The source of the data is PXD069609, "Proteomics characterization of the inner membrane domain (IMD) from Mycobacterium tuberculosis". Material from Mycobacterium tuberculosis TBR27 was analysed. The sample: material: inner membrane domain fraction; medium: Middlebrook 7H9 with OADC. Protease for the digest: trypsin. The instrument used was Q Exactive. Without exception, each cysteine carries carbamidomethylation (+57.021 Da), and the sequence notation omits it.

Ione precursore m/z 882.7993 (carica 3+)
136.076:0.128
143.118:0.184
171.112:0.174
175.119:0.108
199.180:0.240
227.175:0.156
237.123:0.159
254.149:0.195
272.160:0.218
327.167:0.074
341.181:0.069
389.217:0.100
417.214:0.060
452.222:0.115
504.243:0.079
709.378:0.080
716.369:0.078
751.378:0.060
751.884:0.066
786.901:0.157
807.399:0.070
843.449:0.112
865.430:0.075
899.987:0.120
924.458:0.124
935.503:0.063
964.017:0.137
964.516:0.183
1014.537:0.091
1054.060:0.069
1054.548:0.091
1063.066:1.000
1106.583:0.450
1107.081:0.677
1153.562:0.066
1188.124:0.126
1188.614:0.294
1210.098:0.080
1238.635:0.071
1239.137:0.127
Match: GLTYSPTGALLAASTTSLPETPRGER
Confidence in the match: near certain, 99%
Molecular formula: C114H188N32O40
Precursor error: +3.8 ppm
Share of listed intensity explained: 86%
Taxon: Mycobacterium tuberculosis
Order not fixed by the main ion series: G1-L2, A13-S17, L18-E25
Assignments:
136.076:0.128 (imm Y)
143.118:0.184 (a2)
171.112:0.174 (b2)
175.119:0.108 (y1)
199.180:0.240 (internal LL-28)
227.175:0.156 (internal LL)
237.123:0.159 (n/a)
254.149:0.195 (b3-18)
272.160:0.218 (b3)
327.167:0.074 (internal PTGA)
341.181:0.069 (n/a)
389.217:0.100 (n/a)
417.214:0.060 (b4-18)
452.222:0.115 (n/a)
504.243:0.079 (b5-18)
709.378:0.080 (n/a)
716.369:0.078 (n/a)
751.378:0.060 (y14^2+)
751.884:0.066 (y14^2+ isotope)
786.901:0.157 (y15^2+)
807.399:0.070 (n/a)
843.449:0.112 (y16^2+)
865.430:0.075 (n/a)
899.987:0.120 (y17^2+)
924.458:0.124 (y8-17)
935.503:0.063 (y18^2+)
964.017:0.137 (y19^2+)
964.516:0.183 (y19^2+ isotope)
1014.537:0.091 (y20^2+)
1054.060:0.069 (y21-18^2+)
1054.548:0.091 (y9)
1063.066:1.000 (y21^2+)
1106.583:0.450 (y22^2+)
1107.081:0.677 (y22^2+ isotope)
1153.562:0.066 (n/a)
1188.124:0.126 (y23^2+)
1188.614:0.294 (y23^2+ isotope)
1210.098:0.080 (n/a)
1238.635:0.071 (y24^2+)
1239.137:0.127 (y24^2+ isotope)